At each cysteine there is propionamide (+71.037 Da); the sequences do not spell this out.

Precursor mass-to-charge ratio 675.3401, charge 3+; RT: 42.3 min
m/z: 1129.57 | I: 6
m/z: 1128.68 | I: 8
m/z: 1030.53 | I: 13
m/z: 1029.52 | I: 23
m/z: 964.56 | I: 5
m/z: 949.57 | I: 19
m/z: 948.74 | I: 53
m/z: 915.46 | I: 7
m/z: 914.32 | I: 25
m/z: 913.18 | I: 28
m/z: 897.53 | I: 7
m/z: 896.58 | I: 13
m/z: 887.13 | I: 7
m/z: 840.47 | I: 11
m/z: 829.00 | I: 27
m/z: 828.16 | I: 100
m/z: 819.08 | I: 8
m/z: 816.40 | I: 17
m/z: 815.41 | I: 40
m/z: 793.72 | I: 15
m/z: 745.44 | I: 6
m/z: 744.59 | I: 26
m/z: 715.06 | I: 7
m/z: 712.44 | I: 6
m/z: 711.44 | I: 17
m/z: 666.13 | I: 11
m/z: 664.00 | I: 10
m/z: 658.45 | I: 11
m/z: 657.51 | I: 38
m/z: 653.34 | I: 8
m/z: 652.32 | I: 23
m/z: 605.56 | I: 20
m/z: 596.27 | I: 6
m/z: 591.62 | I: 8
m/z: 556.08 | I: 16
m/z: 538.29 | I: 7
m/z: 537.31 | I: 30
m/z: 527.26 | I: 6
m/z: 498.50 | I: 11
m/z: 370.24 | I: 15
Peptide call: KAGLPEDGKVDVYDGFTGR
Estimated confidence: 0.99
Alternative assignments: none in contention
Molecular formula: C89H138N24O30; Mass error: -1.3 ppm; Matched intensity: 75%; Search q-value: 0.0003; Measured neutral mass: 2022.998 Da
Peak assignments:
m/z: 1129.57 | I: 6 | assignment: y10 isotope
m/z: 1128.68 | I: 8 | assignment: y10
m/z: 1030.53 | I: 13 | assignment: y9 isotope
m/z: 1029.52 | I: 23 | assignment: y9
m/z: 964.56 | I: 5 | assignment: unknown
m/z: 949.57 | I: 19 | assignment: unknown
m/z: 948.74 | I: 53 | assignment: y18 2+
m/z: 915.46 | I: 7 | assignment: unknown
m/z: 914.32 | I: 25 | assignment: unknown
m/z: 913.18 | I: 28 | assignment: y17 2+
m/z: 897.53 | I: 7 | assignment: unknown
m/z: 896.58 | I: 13 | assignment: b9
m/z: 887.13 | I: 7 | assignment: unknown
m/z: 840.47 | I: 11 | assignment: unknown
m/z: 829.00 | I: 27 | assignment: unknown
m/z: 828.16 | I: 100 | assignment: y15 2+
m/z: 819.08 | I: 8 | assignment: y15-H2O 2+
m/z: 816.40 | I: 17 | assignment: y7 isotope
m/z: 815.41 | I: 40 | assignment: y7
m/z: 793.72 | I: 15 | assignment: unknown
m/z: 745.44 | I: 6 | assignment: unknown
m/z: 744.59 | I: 26 | assignment: b14 2+
m/z: 715.06 | I: 7 | assignment: y13 2+
m/z: 712.44 | I: 6 | assignment: b7 isotope
m/z: 711.44 | I: 17 | assignment: b7
m/z: 666.13 | I: 11 | assignment: unknown
m/z: 664.00 | I: 10 | assignment: unknown
m/z: 658.45 | I: 11 | assignment: unknown
m/z: 657.51 | I: 38 | assignment: y12 2+
m/z: 653.34 | I: 8 | assignment: y6 isotope
m/z: 652.32 | I: 23 | assignment: y6
m/z: 605.56 | I: 20 | assignment: b12 2+
m/z: 596.27 | I: 6 | assignment: unknown
m/z: 591.62 | I: 8 | assignment: unknown
m/z: 556.08 | I: 16 | assignment: b11 2+ or y10-H2O 2+
m/z: 538.29 | I: 7 | assignment: y5 isotope
m/z: 537.31 | I: 30 | assignment: y5
m/z: 527.26 | I: 6 | assignment: unknown
m/z: 498.50 | I: 11 | assignment: b10 2+
m/z: 370.24 | I: 15 | assignment: b4

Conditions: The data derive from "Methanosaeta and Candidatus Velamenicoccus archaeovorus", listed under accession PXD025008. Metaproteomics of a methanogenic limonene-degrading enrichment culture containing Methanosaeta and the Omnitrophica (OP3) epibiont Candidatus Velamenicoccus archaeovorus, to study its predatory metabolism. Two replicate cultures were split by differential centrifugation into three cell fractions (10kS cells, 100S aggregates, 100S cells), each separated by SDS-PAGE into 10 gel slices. Recorded for this sample: run type: fraction series; organism: Methanosaeta and Candidatus Velamenicoccus archaeovorus (enrichment culture); material: cells; medium: methanogenic medium with limonene as carbon source; fraction: gel slice 02. Protein digestion was performed with trypsin. The peptide ions were fragmented by CID; the mass spectrometer was LTQ Orbitrap Velos. The fragment scans are low resolution (about ±0.5 m/z).